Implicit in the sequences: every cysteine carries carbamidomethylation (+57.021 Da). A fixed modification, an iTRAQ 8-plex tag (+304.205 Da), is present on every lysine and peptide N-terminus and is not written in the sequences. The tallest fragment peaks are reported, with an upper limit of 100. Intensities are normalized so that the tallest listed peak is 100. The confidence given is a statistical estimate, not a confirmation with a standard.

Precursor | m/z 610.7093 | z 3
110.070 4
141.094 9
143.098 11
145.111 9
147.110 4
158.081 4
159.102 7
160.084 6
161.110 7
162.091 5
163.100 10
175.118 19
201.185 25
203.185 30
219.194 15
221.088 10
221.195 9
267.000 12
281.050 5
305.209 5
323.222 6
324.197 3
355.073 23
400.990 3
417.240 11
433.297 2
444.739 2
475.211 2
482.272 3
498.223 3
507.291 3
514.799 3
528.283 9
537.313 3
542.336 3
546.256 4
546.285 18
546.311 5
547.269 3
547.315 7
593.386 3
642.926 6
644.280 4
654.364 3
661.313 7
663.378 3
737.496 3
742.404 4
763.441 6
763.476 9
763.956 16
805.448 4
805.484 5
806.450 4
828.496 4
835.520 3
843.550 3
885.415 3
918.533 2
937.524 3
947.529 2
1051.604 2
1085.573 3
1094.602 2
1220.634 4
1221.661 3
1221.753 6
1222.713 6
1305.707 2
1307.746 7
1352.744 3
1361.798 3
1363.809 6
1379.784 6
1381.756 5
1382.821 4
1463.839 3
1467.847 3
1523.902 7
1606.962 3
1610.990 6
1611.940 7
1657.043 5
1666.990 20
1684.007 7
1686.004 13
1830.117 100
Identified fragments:
- 1830.117: precursor
- 175.118: y1
- 546.285: y4
- 417.240: y3
- 528.283: y4-H2O
- 547.315: y6++
- 661.313: y5
- 642.926: b3++
- 305.209: tag ion
- 828.496: b6++
- 644.280: y5-NH3
- 737.496: b1
Rank 1: KKDELER
Probability correct: 0.90
Close rivals: none
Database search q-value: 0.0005; Taxon: Felis catus; Observed mass: 1829.106 Da; Order not shown by the fragments: L5-E6

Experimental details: This one is from Felis catus. Recorded for this sample: time: 7 days post-infection. The proteins underwent trypsin digestion. Data acquired on TripleTOF 5600.